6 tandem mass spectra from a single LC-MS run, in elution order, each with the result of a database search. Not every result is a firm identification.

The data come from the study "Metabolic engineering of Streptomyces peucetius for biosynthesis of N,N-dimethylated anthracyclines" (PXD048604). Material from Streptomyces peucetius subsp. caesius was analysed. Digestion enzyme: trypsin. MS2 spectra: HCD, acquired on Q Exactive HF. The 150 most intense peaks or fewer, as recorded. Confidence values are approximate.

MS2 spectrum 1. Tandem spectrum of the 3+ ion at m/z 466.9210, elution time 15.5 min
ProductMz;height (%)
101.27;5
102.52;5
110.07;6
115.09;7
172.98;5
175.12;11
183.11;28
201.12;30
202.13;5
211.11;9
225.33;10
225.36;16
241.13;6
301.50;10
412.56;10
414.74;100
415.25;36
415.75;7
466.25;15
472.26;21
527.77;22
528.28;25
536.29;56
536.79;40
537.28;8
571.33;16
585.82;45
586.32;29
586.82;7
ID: EVVQDTRPNK[Carbamidomethyl]R
Est. probability: 70%
Explained peaks: 175.12 y1 +R, 571.33 y4 +PNK[Carbamidomethyl], 414.74 y6++ +TR, 472.26 y7++ +D, 536.29 y8++ +Q, 585.82 y9++ +V, 527.77 y8-NH3++, 211.11 b2-H2O, 201.12 a2, 202.13 a2 13C, 415.25 y6++ 13C, 415.75 y6++ 13C2, 528.28 y8-NH3++ 13C, 536.79 y8++ 13C, 586.32 y9++ 13C, 586.82 y9++ 13C2

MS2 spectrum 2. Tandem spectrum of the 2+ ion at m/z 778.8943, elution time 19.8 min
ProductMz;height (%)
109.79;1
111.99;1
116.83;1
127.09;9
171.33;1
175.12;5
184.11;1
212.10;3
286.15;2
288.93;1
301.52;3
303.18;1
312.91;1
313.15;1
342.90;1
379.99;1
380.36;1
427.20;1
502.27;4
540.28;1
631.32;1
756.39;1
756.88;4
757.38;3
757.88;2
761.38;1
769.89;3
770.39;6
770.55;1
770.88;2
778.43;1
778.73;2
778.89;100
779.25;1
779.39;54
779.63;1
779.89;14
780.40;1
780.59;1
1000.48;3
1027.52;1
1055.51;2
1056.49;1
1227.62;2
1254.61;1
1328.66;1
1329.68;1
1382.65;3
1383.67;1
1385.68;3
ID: [Carbamidomethyl]-PGTNLTREEAQQR
Est. probability: 75%
Explained peaks: 175.12 y1 +R, 303.18 y2 +Q, 502.27 y4 +AQ, 631.32 y5 +E, 212.10 b2 +[Carbamidomethyl]-PG, 313.15 b3 +T, 427.20 b4 +N, 540.28 b5 +L, 1055.51 b9, 1254.61 b11 +AQ, 1382.65 b12 +Q, 286.15 y2-NH3, 1000.48 y8-NH3, 1227.62 y10-NH3, 1328.66 y11-NH3, 1385.68 y12-NH3, 127.09 a1, 184.11 a2, 1027.52 a9, 769.89 precursor-H2O++, 770.39 precursor-NH3++, 778.89 precursor++, 779.39 precursor++ 13C, 779.89 precursor++ 13C2, 780.40 precursor++ 13C3

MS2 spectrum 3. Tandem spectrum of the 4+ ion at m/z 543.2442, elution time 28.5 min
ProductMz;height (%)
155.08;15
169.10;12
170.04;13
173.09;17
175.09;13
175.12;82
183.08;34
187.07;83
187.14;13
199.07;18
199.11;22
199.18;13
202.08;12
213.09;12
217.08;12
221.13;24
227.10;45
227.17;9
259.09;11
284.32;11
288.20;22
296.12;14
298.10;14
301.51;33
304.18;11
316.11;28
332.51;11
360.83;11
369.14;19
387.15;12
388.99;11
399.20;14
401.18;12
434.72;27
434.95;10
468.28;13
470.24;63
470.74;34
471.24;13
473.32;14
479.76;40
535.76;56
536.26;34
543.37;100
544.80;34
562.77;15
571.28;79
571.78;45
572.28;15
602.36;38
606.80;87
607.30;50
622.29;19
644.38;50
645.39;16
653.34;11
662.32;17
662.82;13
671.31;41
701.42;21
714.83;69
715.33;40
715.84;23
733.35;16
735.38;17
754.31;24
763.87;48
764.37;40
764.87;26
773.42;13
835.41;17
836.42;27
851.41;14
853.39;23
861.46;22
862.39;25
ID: EAGEEPESEAAMAAAEEHRR
Est. probability: 99%
Modifications: none | Explained intensity: 56% | Cleavages seen: 11 of 19 | Stretches of unproven order: E1-E4, E5-E7, A15-E17, H18-R19
Explained peaks: 175.12 y1 +R, 468.28 y3 +HR, 399.20 y6++ +AEE, 434.72 y7++ +A, 470.24 y8++ +A, 535.76 y9++ +M, 571.28 y10++ +A, 606.80 y11++ +A, 671.31 y12++ +E, 714.83 y13++ +S, 387.15 b4, 851.41 y7-NH3, 562.77 y10-NH3++, 662.32 y12-H2O++, 183.08 b2-H2O, 369.14 b4-H2O, 173.09 a2, 187.07 internal-GE, 199.07 internal-ES-H2O, 199.11 internal-EP-CO, 217.08 internal-ES, 227.10 internal-EP, 259.09 internal-EE, 298.10 internal-GEE-H2O, 316.11 internal-GEE, 470.74 y8++ 13C, 471.24 y8++ 13C2, 536.26 y9++ 13C, 571.78 y10++ 13C, 572.28 y10++ 13C2, 607.30 y11++ 13C, 662.82 y12-H2O++ 13C, 715.33 y13++ 13C, 715.84 y13++ 13C2

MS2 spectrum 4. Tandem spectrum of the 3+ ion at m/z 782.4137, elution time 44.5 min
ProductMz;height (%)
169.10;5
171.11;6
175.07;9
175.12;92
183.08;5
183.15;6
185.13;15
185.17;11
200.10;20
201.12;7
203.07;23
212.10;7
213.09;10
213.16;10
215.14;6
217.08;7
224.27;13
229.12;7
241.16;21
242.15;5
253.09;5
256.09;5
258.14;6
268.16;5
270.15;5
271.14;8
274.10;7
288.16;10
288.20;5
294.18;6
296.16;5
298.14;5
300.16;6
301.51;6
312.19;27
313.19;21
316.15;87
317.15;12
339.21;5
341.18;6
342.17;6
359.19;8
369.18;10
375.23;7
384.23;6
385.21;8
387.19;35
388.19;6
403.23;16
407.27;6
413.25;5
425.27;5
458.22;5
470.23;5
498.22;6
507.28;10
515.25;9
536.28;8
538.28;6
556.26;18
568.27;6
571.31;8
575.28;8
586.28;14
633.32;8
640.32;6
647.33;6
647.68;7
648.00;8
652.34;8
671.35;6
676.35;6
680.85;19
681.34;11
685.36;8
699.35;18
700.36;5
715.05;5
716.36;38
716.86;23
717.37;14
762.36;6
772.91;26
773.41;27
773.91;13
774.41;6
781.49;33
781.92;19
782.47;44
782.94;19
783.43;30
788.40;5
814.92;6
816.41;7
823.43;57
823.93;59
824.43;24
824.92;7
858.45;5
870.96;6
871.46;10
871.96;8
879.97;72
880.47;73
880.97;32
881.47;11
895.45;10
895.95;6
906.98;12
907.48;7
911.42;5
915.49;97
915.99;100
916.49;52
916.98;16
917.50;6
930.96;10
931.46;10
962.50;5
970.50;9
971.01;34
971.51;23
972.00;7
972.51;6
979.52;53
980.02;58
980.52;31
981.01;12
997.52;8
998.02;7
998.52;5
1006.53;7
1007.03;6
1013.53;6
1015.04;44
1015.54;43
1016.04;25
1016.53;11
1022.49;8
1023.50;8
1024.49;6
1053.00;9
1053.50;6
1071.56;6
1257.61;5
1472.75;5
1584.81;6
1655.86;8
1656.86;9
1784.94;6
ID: SDLAQALTIAGKQERETELDR isolated at M+1
Est. probability: 99%
Modifications: none | Explained intensity: 68% | Cleavages seen: 15 of 20 | Stretches of unproven order: S1-D2, K12-R15, L19-D20
Explained peaks: 175.12 y1 +R, 403.23 y3 +LD, 633.32 y5 +TE, 762.36 y6 +E, 652.34 y10++, 680.85 y11++ +G, 716.36 y12++ +A, 772.91 y13++ +I, 823.43 y14++ +T, 879.97 y15++ +L, 915.49 y16++ +A, 979.52 y17++ +Q, 1015.04 y18++ +A, 203.07 b2 +SD, 316.15 b3 +L, 387.19 b4 +A, 515.25 b5 +Q, 586.28 b6 +A, 906.98 b17++, 814.92 y14-NH3++, 870.96 y15-H2O++, 871.46 y15-NH3++, 971.01 y17-NH3++, 1006.53 y18-NH3++, 298.14 b3-H2O, 369.18 b4-H2O, 498.22 b5-NH3, 568.27 b6-H2O, 962.50 b18-H2O++, 175.07 a2, 288.16 a3, 359.19 a4, 185.13 internal-LA, 200.10 internal-AQ, 201.12 internal-DL-CO, 215.14 internal-LT, 229.12 internal-DL, 271.14 internal-AQA, 300.16 internal-DLA, 313.19 internal-LAQ, 384.23 internal-LAQA, 317.15 b3 13C, 388.19 b4 13C, 681.34 y11++ 13C, 716.86 y12++ 13C, 717.37 y12++ 13C2, 773.41 y13++ 13C, 773.91 y13++ 13C2, 774.41 y13++ 13C3, 823.93 y14++ 13C, 824.43 y14++ 13C2, 871.96 y15-NH3++ 13C, 880.47 y15++ 13C, 880.97 y15++ 13C2, 881.47 y15++ 13C3, 907.48 b17++ 13C, 915.99 y16++ 13C, 916.49 y16++ 13C2, 971.51 y17-NH3++ 13C, 980.02 y17++ 13C, 980.52 y17++ 13C2, 981.01 y17++ 13C3, 1007.03 y18-NH3++ 13C, 1015.54 y18++ 13C, 1016.04 y18++ 13C2

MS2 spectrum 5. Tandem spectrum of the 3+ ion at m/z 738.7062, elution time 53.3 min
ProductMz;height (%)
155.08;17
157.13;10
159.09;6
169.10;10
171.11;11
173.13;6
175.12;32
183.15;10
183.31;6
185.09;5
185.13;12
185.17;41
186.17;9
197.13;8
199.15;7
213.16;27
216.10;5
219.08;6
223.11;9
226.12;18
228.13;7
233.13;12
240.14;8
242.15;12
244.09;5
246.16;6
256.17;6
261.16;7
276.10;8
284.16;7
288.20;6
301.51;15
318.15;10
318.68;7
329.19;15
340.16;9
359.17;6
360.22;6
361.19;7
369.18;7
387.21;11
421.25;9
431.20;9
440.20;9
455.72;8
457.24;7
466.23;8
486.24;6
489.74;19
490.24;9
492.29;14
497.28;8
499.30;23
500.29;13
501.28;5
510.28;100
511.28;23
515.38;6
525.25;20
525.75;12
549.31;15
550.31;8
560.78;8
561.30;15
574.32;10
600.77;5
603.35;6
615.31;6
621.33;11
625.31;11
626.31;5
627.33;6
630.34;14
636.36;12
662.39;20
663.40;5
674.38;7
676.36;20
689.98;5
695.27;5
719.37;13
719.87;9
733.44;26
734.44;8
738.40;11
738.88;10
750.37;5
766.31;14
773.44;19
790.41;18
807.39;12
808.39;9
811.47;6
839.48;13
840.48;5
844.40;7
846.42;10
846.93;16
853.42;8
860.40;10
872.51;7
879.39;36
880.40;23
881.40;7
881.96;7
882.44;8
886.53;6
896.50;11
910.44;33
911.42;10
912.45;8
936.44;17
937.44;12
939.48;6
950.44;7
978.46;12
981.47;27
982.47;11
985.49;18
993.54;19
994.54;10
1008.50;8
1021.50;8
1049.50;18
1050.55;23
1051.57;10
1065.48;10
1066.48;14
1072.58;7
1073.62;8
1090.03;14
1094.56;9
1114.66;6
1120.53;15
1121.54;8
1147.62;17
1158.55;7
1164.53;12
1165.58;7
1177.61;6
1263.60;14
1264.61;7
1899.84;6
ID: AIVHAEEGEEPGPYAINFLR isolated at M+2
Est. probability: 90%
Modifications: none | Explained intensity: 21% | Cleavages seen: 16 of 19 | Stretches of unproven order: A1-I2, V3-H4, N17-F18
Explained peaks: 175.12 y1 +R, 288.20 y2 +L, 549.31 y4 +NF, 662.39 y5 +I, 733.44 y6 +A, 896.50 y7 +Y, 993.54 y8 +P, 497.28 y8++, 1050.55 y9 +G, 1147.62 y10 +P, 574.32 y10++, 185.13 b2 +AI, 421.25 b4 +VH, 492.29 b5 +A, 621.33 b6 +E, 750.37 b7 +E, 807.39 b8 +G, 936.44 b9 +E, 1065.48 b10 +E, 630.34 y11-NH3++, 157.13 a2, 550.31 y4 13C, 663.40 y5 13C, 734.44 y6 13C, 937.44 b9 13C, 1066.48 b10 13C

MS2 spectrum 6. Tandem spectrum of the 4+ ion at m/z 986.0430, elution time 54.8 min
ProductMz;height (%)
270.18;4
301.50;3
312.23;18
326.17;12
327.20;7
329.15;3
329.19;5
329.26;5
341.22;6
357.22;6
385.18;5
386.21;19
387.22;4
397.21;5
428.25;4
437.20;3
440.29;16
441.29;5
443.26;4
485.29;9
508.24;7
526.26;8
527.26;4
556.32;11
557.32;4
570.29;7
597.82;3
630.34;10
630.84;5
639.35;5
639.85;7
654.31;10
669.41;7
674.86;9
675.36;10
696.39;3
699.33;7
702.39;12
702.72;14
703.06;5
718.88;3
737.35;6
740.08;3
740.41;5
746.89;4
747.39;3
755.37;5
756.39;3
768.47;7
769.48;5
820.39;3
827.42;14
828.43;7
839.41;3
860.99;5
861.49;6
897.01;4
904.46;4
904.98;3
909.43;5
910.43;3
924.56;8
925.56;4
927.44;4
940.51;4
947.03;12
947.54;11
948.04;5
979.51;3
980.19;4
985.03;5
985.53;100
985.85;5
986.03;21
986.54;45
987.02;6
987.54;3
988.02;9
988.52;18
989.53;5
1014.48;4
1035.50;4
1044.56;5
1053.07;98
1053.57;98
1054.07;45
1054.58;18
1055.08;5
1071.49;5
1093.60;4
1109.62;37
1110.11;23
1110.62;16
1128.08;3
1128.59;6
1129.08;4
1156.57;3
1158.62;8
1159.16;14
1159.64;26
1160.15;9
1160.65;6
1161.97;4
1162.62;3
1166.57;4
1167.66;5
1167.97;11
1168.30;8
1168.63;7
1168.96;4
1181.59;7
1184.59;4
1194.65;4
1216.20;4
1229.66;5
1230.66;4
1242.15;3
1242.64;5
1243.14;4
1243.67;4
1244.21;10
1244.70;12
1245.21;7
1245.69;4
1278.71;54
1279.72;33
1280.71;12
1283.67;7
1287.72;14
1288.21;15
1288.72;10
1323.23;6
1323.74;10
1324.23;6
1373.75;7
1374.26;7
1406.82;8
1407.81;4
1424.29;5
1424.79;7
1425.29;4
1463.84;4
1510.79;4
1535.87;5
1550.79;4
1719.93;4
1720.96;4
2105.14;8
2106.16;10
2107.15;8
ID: IVVQPLDAEQTTASGLVIPDTAK[Carboxymethyl]EKPQEGVVLAVGPGR
Est. probability: 70%
Explained peaks: 329.19 y3 +PGR, 386.21 y4 +G, 485.29 y5 +V, 556.32 y6 +A, 669.41 y7 +L, 768.47 y8 +V, 924.56 y10 +GV, 1278.71 y13 +PQE, 639.85 y13++, 1406.82 y14 +K, 1535.87 y15 +E, 897.01 y17++ +AK[Carboxymethyl], 740.41 y21+++, 1159.64 y22++ +V, 1216.20 y23++ +L, 1167.97 y34+++, 1243.67 y36+++ +VQ, 312.23 b3 +IVV, 440.29 b4 +Q, 1093.60 b10, 1194.65 b11 +T, 1510.79 b15, 1044.56 y20-H2O++, 1323.23 b25-H2O++, 1719.93 b33-H2O++, 270.18 internal-GLV, 326.17 internal-PLD, 327.20 internal-VVQ, 329.15 internal-AEQ, 341.22 internal-LAVG, 357.22 internal-SGLV, 385.18 internal-PDTA, 397.21 internal-PLDA, 526.26 internal-PLDAE, 654.31 internal-PLDAEQ, 387.22 y4 13C, 441.29 b4 13C, 527.26 internal-PLDAE 13C, 769.48 y8 13C, 925.56 y10 13C, 1160.15 y22++ 13C, 1160.65 y22++ 13C2, 1168.30 y34+++ 13C, 1168.63 y34+++ 13C2, 1168.96 y34+++ 13C3, 1279.72 y13 13C, 1323.74 b25-H2O++ 13C, 1324.23 b25-H2O++ 13C2, 1407.81 y14 13C